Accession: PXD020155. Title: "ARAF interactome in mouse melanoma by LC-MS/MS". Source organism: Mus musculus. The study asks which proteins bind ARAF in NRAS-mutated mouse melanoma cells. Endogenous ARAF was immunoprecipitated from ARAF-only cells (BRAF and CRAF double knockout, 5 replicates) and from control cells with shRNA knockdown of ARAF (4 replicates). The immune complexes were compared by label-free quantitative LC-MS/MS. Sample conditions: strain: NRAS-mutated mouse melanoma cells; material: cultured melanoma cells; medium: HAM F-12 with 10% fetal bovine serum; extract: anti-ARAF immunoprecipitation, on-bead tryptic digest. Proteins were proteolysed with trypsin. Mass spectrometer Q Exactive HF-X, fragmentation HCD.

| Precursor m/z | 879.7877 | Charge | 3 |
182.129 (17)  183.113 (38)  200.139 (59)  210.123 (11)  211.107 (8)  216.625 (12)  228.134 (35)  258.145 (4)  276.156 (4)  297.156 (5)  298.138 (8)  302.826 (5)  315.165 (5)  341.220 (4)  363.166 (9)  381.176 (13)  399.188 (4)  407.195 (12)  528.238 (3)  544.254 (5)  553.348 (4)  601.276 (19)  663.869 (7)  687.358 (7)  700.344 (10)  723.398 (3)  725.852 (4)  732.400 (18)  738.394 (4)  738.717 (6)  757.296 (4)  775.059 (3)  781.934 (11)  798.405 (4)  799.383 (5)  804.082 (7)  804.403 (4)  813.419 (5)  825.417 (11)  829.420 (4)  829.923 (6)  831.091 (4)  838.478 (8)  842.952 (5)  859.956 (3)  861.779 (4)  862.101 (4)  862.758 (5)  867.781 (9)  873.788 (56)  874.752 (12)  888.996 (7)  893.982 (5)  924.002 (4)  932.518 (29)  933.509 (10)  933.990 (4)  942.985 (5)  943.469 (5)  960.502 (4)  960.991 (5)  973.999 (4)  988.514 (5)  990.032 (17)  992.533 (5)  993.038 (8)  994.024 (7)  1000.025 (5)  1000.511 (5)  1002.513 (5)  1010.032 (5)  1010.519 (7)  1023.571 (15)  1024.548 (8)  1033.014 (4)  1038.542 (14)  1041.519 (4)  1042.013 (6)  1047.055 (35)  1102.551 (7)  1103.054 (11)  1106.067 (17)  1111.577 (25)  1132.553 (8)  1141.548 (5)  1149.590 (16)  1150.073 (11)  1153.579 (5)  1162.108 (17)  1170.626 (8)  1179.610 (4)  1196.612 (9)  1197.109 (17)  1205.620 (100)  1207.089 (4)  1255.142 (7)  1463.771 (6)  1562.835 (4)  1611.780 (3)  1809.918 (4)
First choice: QVSTENDSTLVHRFPLLVGHMEK
Chance of being right: 0.99
PTMs: none | Chemical formula: C115H185N33O36S | Calculated mass: 2636.3381 Da | Mass error: +1.2 ppm | Share of listed intensity explained: 65% | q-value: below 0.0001 | Measured neutral mass: 2636.341 Da
Peak annotations:
200.139,a2+
210.123,b2-H2O+
211.107,b2-NH3+
228.134,b2+
258.145,y2-H2O+
276.156,y2+
297.156,b3-H2O+
298.138,b3-NH3+
315.165,b3+
399.188,b4-NH3+
407.195,y3+
528.238,b5-NH3+
544.254,y4+
601.276,y5+
663.869,y11++
700.344,y6+
723.398,y12-H2O++
725.852,b13-NH3++
732.400,y12++
757.296,b7-NH3+
781.934,y13++
799.383,b14-NH3++
804.082,y21+++
813.419,y7+
838.478,y14++
873.788,precursor-H2O+++
888.996,y15++
924.002,y16-NH3++
932.518,y16++
960.502,b17-H2O++
960.991,b17-NH3++
990.032,y17++
1010.032,b18-H2O++
1010.519,b18-NH3++
1023.571,y9+
1038.542,b19-H2O++
1047.055,y18++
1102.551,y19-H2O++
1103.054,y19-NH3++
1111.577,y19++
1153.579,y20-NH3++
1162.108,y20++
1170.626,y10+
1196.612,y21-H2O++
1197.109,y21-NH3++
1205.620,y21++
1255.142,y22++
1463.771,y12+